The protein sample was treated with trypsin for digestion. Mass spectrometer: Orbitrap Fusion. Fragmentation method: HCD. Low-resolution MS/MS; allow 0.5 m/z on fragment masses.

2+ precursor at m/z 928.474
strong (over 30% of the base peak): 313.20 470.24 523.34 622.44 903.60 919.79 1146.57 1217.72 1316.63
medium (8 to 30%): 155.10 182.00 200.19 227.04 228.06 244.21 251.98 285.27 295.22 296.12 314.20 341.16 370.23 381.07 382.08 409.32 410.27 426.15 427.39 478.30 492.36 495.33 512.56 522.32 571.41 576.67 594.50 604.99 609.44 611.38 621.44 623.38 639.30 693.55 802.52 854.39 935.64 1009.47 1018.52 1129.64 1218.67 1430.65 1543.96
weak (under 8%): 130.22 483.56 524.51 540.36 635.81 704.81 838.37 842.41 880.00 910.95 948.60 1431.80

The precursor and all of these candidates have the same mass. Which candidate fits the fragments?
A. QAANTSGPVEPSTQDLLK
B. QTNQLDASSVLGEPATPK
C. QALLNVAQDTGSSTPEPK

C, peptide QALLNVAQDTGSSTPEPK.

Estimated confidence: 0.99
Fragment ions:
y1-NH3	130.22
b2-H2O	182.00
b2	200.19
y2	244.21
a3	285.27
b3-H2O	295.22
b3	313.20
b4-NH3	409.32
b4	426.15
y4	470.24
b5-H2O	522.32
b5-NH3	523.34
b5-NH3 M+1	524.51
b5	540.36
y5	571.41
y12 2+	609.44
a6	611.38
b6-H2O	621.44
b6-NH3	622.44
b6-NH3 M+1	623.38
b6	639.30
b7-NH3	693.55
y8	802.52
b8	838.37
y9	903.60
prec-H2O 2+	919.79
b9-H2O	935.64
y10	1018.52
y11	1146.57
y12	1217.72
y12 M+1	1218.67
y13	1316.63
y14	1430.65
y14 M+1	1431.80
y15	1543.96